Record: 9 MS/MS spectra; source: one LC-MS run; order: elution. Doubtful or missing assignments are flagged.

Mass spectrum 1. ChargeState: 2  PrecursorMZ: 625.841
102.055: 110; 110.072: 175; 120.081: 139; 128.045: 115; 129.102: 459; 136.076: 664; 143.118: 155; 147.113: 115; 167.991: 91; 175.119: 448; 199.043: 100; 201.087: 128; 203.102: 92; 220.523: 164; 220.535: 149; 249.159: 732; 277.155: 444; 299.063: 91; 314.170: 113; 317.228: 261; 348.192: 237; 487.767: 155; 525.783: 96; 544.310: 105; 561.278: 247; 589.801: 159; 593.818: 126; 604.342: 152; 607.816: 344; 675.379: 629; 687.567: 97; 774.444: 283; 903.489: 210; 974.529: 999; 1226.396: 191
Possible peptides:
  YLAEVATGEK[+14.0157]R | 0.90
Fragment assignments:
102.055: 110 "immonium E"; 110.072: 175 "unknown"; 120.081: 139 "unknown"; 128.045: 115 "unknown"; 129.102: 459 "unknown"; 136.076: 664 "immonium Y"; 143.118: 155 "unknown"; 147.113: 115 "unknown"; 167.991: 91 "unknown"; 175.119: 448 "y1"; 199.043: 100 "unknown"; 201.087: 128 "internal AE"; 203.102: 92 "unknown"; 220.523: 164 "unknown"; 220.535: 149 "unknown"; 249.159: 732 "a2"; 277.155: 444 "b2"; 299.063: 91 "unknown"; 314.170: 113 "internal LAE"; 317.228: 261 "y2"; 348.192: 237 "b3"; 487.767: 155 "y9++"; 525.783: 96 "unknown"; 544.310: 105 "y10++"; 561.278: 247 "unknown"; 589.801: 159 "unknown"; 593.818: 126 "unknown"; 604.342: 152 "y5"; 607.816: 344 "unknown"; 675.379: 629 "y6"; 687.567: 97 "unknown"; 774.444: 283 "y7"; 903.489: 210 "y8"; 974.529: 999 "y9"; 1226.396: 191 "unknown"

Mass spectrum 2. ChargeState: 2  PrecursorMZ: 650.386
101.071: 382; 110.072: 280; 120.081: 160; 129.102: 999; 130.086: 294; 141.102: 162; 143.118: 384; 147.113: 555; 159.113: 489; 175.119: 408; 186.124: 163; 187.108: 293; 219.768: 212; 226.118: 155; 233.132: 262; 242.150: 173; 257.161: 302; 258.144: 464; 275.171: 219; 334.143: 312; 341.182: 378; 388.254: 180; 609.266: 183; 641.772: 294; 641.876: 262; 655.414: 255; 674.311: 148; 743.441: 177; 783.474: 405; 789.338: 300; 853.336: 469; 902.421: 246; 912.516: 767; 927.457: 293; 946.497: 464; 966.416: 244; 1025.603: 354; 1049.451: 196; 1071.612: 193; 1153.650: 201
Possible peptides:
  K[+14.0157]LQATVQELQK | 0.90
Fragment assignments:
101.071: 382 "immonium Q"; 110.072: 280 "unknown"; 120.081: 160 "unknown"; 129.102: 999 "y1-H2O"; 130.086: 294 "y1-NH3"; 141.102: 162 "unknown"; 143.118: 384 "unknown"; 147.113: 555 "y1"; 159.113: 489 "unknown"; 175.119: 408 "unknown"; 186.124: 163 "unknown"; 187.108: 293 "unknown"; 219.768: 212 "unknown"; 226.118: 155 "unknown"; 233.132: 262 "unknown"; 242.150: 173 "unknown"; 257.161: 302 "y2-H2O"; 258.144: 464 "y2-NH3"; 275.171: 219 "y2"; 334.143: 312 "unknown"; 341.182: 378 "unknown"; 388.254: 180 "y3"; 609.266: 183 "unknown"; 641.772: 294 "unknown"; 641.876: 262 "parent-NH3++"; 655.414: 255 "b6"; 674.311: 148 "unknown"; 743.441: 177 "unknown"; 783.474: 405 "b7"; 789.338: 300 "unknown"; 853.336: 469 "unknown"; 902.421: 246 "unknown"; 912.516: 767 "b8"; 927.457: 293 "unknown"; 946.497: 464 "unknown"; 966.416: 244 "unknown"; 1025.603: 354 "b9"; 1049.451: 196 "unknown"; 1071.612: 193 "unknown"; 1153.650: 201 "b10"

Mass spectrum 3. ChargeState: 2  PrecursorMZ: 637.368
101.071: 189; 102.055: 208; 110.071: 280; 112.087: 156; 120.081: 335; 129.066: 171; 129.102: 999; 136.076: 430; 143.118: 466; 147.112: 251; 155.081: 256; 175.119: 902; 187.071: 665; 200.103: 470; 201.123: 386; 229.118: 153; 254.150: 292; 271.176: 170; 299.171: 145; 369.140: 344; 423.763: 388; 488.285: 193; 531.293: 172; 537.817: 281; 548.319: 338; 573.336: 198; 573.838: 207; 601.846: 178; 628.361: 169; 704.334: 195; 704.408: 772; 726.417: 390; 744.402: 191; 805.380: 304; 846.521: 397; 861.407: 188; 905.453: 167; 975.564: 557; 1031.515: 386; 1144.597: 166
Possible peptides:
  AGAVEK[+14.0157]GVPLYR | 0.90
Fragment assignments:
101.071: 189 "a2"; 102.055: 208 "immonium E"; 110.071: 280 "unknown"; 112.087: 156 "immonium R-NH3"; 120.081: 335 "unknown"; 129.066: 171 "b2"; 129.102: 999 "unknown"; 136.076: 430 "immonium Y"; 143.118: 466 "unknown"; 147.112: 251 "unknown"; 155.081: 256 "unknown"; 175.119: 902 "y1"; 187.071: 665 "unknown"; 200.103: 470 "b3"; 201.123: 386 "internal VE-CO"; 229.118: 153 "internal VE"; 254.150: 292 "internal GVP"; 271.176: 170 "a4"; 299.171: 145 "b4"; 369.140: 344 "unknown"; 423.763: 388 "y7++"; 488.285: 193 "y8++"; 531.293: 172 "y4-NH3"; 537.817: 281 "y9++"; 548.319: 338 "y4"; 573.336: 198 "y10++"; 573.838: 207 "y10++ 13C"; 601.846: 178 "y11++"; 628.361: 169 "parent-H2O++"; 704.334: 195 "unknown"; 704.408: 772 "y6"; 726.417: 390 "b8"; 744.402: 191 "unknown"; 805.380: 304 "unknown"; 846.521: 397 "y7"; 861.407: 188 "unknown"; 905.453: 167 "unknown"; 975.564: 557 "y8"; 1031.515: 386 "unknown"; 1144.597: 166 "unknown"

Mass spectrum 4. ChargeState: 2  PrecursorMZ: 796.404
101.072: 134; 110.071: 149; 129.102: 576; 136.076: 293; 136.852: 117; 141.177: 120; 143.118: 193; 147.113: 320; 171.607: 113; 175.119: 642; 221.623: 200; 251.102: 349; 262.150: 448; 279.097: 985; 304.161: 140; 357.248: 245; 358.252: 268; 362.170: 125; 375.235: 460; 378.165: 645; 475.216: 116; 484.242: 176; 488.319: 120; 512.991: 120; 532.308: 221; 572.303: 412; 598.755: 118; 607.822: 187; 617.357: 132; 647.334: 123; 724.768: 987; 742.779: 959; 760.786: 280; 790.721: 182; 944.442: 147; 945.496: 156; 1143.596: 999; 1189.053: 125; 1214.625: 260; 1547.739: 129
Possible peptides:
  DYVAPTANLDQK[+14.0157]DK | 0.75
  DYVAPTANLDQKD[+14.0157]K | 0.10
Fragment assignments, taking the likeliest candidate:
101.072: 134 "immonium Q"; 110.071: 149 "unknown"; 129.102: 576 "y1-H2O"; 136.076: 293 "immonium Y"; 136.852: 117 "unknown"; 141.177: 120 "unknown"; 143.118: 193 "unknown"; 147.113: 320 "y1"; 171.607: 113 "unknown"; 175.119: 642 "unknown"; 221.623: 200 "unknown"; 251.102: 349 "a2"; 262.150: 448 "unknown"; 279.097: 985 "b2"; 304.161: 140 "unknown"; 357.248: 245 "unknown"; 358.252: 268 "unknown"; 362.170: 125 "unknown"; 375.235: 460 "unknown"; 378.165: 645 "b3"; 475.216: 116 "unknown"; 484.242: 176 "unknown"; 488.319: 120 "unknown"; 512.991: 120 "unknown"; 532.308: 221 "y4"; 572.303: 412 "y10++"; 598.755: 118 "unknown"; 607.822: 187 "y11++"; 617.357: 132 "unknown"; 647.334: 123 "y5"; 724.768: 987 "unknown"; 742.779: 959 "unknown"; 760.786: 280 "unknown"; 790.721: 182 "unknown"; 944.442: 147 "unknown"; 945.496: 156 "y8"; 1143.596: 999 "y10"; 1189.053: 125 "unknown"; 1214.625: 260 "y11"; 1547.739: 129 "unknown"

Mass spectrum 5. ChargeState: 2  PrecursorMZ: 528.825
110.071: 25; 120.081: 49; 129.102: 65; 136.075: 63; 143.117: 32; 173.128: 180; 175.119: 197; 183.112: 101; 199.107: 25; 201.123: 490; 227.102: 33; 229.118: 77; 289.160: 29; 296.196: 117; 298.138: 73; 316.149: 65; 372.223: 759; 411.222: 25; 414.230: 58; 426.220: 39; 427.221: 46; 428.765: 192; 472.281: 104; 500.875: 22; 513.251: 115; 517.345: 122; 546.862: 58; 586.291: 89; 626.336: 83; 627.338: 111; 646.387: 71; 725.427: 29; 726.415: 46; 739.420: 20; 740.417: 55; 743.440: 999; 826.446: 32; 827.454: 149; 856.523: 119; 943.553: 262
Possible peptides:
  ISLPESLK[+14.0157]R | 0.90
Fragment assignments:
110.071: 25 "unknown"; 120.081: 49 "unknown"; 129.102: 65 "unknown"; 136.075: 63 "unknown"; 143.117: 32 "unknown"; 173.128: 180 "a2"; 175.119: 197 "y1"; 183.112: 101 "b2-H2O"; 199.107: 25 "internal PE-CO"; 201.123: 490 "b2"; 227.102: 33 "internal PE"; 229.118: 77 "unknown"; 289.160: 29 "unknown"; 296.196: 117 "b3-H2O"; 298.138: 73 "unknown"; 316.149: 65 "unknown"; 372.223: 759 "y6++"; 411.222: 25 "unknown"; 414.230: 58 "unknown"; 426.220: 39 "unknown"; 427.221: 46 "internal SLPE"; 428.765: 192 "y7++"; 472.281: 104 "y8++"; 500.875: 22 "unknown"; 513.251: 115 "unknown"; 517.345: 122 "y4"; 546.862: 58 "unknown"; 586.291: 89 "unknown"; 626.336: 83 "unknown"; 627.338: 111 "b6"; 646.387: 71 "y5"; 725.427: 29 "y6-H2O"; 726.415: 46 "y6-NH3"; 739.420: 20 "unknown"; 740.417: 55 "b7"; 743.440: 999 "y6"; 826.446: 32 "unknown"; 827.454: 149 "unknown"; 856.523: 119 "y7"; 943.553: 262 "y8"

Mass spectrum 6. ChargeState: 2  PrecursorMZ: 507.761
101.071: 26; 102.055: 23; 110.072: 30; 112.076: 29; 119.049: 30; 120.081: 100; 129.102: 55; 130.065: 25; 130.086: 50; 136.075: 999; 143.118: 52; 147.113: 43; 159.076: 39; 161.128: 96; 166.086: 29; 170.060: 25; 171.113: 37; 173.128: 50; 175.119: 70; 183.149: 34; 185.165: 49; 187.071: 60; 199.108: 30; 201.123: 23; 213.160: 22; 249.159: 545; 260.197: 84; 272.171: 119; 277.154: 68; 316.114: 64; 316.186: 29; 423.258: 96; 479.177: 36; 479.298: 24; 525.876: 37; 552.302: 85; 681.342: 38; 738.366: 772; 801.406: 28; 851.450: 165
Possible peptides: no confident match

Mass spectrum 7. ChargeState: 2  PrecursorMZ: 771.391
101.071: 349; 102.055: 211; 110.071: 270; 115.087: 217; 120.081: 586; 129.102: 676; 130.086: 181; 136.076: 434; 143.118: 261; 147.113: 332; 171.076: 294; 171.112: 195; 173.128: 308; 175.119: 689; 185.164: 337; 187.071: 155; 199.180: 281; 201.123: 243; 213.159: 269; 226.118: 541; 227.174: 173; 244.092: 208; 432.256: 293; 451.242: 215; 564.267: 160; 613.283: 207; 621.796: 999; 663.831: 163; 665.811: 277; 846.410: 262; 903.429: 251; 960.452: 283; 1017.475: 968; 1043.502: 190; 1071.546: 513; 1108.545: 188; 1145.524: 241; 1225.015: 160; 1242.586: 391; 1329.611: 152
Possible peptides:
  VLSPQGGGP[+15.9949]WDSVAR | 0.50
  VLSPQGGGPW[+15.9949]DSVAR | 0.25
Fragment assignments, taking the likeliest candidate:
101.071: 349 "immonium Q"; 102.055: 211 "unknown"; 110.071: 270 "unknown"; 115.087: 217 "unknown"; 120.081: 586 "unknown"; 129.102: 676 "unknown"; 130.086: 181 "unknown"; 136.076: 434 "unknown"; 143.118: 261 "internal VA-CO"; 147.113: 332 "unknown"; 171.076: 294 "internal GP[+15.9949]"; 171.112: 195 "internal VA"; 173.128: 308 "internal LS-CO"; 175.119: 689 "y1"; 185.164: 337 "a2"; 187.071: 155 "unknown"; 199.180: 281 "unknown"; 201.123: 243 "internal LS"; 213.159: 269 "b2"; 226.118: 541 "internal PQ"; 227.174: 173 "unknown"; 244.092: 208 "unknown"; 432.256: 293 "y4"; 451.242: 215 "unknown"; 564.267: 160 "y11-H2O++"; 613.283: 207 "y12-NH3++"; 621.796: 999 "y12++"; 663.831: 163 "unknown"; 665.811: 277 "unknown"; 846.410: 262 "y7"; 903.429: 251 "y8"; 960.452: 283 "y9"; 1017.475: 968 "y10"; 1043.502: 190 "unknown"; 1071.546: 513 "unknown"; 1108.545: 188 "unknown"; 1145.524: 241 "y11"; 1225.015: 160 "unknown"; 1242.586: 391 "y12"; 1329.611: 152 "y13"

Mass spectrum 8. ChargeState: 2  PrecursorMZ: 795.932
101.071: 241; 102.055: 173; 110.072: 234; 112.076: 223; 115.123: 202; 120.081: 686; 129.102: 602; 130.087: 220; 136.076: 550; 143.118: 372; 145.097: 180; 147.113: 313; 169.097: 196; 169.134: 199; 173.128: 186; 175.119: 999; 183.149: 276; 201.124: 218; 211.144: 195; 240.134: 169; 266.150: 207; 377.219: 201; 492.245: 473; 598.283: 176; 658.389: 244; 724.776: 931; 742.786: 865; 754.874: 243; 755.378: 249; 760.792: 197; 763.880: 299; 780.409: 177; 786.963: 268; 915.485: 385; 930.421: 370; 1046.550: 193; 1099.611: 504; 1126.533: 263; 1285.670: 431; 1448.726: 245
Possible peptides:
  K[+14.0157]YADALQEIIQER | 0.90
Fragment assignments:
101.071: 241 "immonium Q"; 102.055: 173 "immonium E"; 110.072: 234 "unknown"; 112.076: 223 "unknown"; 115.123: 202 "a1"; 120.081: 686 "unknown"; 129.102: 602 "unknown"; 130.087: 220 "unknown"; 136.076: 550 "immonium Y"; 143.118: 372 "unknown"; 145.097: 180 "unknown"; 147.113: 313 "unknown"; 169.097: 196 "unknown"; 169.134: 199 "unknown"; 173.128: 186 "unknown"; 175.119: 999 "y1"; 183.149: 276 "unknown"; 201.124: 218 "unknown"; 211.144: 195 "unknown"; 240.134: 169 "unknown"; 266.150: 207 "unknown"; 377.219: 201 "b3"; 492.245: 473 "b4"; 598.283: 176 "unknown"; 658.389: 244 "y5"; 724.776: 931 "unknown"; 742.786: 865 "unknown"; 754.874: 243 "unknown"; 755.378: 249 "unknown"; 760.792: 197 "unknown"; 763.880: 299 "unknown"; 780.409: 177 "unknown"; 786.963: 268 "unknown"; 915.485: 385 "y7"; 930.421: 370 "unknown"; 1046.550: 193 "b9"; 1099.611: 504 "y9"; 1126.533: 263 "unknown"; 1285.670: 431 "y11"; 1448.726: 245 "y12"

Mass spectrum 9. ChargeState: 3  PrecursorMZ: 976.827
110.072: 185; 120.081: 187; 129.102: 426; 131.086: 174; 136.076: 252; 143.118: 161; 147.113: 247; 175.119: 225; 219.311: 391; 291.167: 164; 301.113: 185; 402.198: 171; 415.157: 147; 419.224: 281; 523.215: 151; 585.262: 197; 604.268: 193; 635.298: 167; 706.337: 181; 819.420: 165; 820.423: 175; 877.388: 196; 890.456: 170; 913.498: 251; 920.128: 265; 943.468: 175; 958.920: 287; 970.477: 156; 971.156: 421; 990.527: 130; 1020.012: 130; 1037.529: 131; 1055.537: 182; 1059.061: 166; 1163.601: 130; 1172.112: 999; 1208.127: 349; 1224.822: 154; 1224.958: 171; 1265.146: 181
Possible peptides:
  VANDNAPEHALRPGFLSTFALATDQGSK picked at isotope +1 | 0.55
  VANDN[+0.9840]APEHALRPGFLSTFALATDQGSK | 0.25
Fragment assignments, taking the likeliest candidate:
110.072: 185 "immonium H"; 120.081: 187 "immonium F"; 129.102: 426 "y1-H2O"; 131.086: 174 "unknown"; 136.076: 252 "unknown"; 143.118: 161 "a2"; 147.113: 247 "y1"; 175.119: 225 "unknown"; 219.311: 391 "unknown"; 291.167: 164 "y3"; 301.113: 185 "internal AND"; 402.198: 171 "y4-NH3"; 415.157: 147 "internal ANDN"; 419.224: 281 "y4"; 523.215: 151 "unknown"; 585.262: 197 "b6"; 604.268: 193 "unknown"; 635.298: 167 "y6"; 706.337: 181 "y7"; 819.420: 165 "y8"; 820.423: 175 "y16++"; 877.388: 196 "unknown"; 890.456: 170 "y9"; 913.498: 251 "unknown"; 920.128: 265 "unknown"; 943.468: 175 "y27+++"; 958.920: 287 "unknown"; 970.477: 156 "unknown"; 971.156: 421 "unknown"; 990.527: 130 "y19++"; 1020.012: 130 "unknown"; 1037.529: 131 "y10"; 1055.537: 182 "unknown"; 1059.061: 166 "y20++"; 1163.601: 130 "y22-NH3++"; 1172.112: 999 "y22++"; 1208.127: 349 "unknown"; 1224.822: 154 "unknown"; 1224.958: 171 "unknown"; 1265.146: 181 "unknown"

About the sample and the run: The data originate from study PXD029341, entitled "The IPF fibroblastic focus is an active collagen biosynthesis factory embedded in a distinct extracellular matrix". This sample is of Homo sapiens origin. Conditions of this sample: material: lung tissue, laser capture microdissected; clinical group: non-fibrotic control. Proteins were digested with trypsin. Spectra from Q Exactive HF, fragmentation method HCD.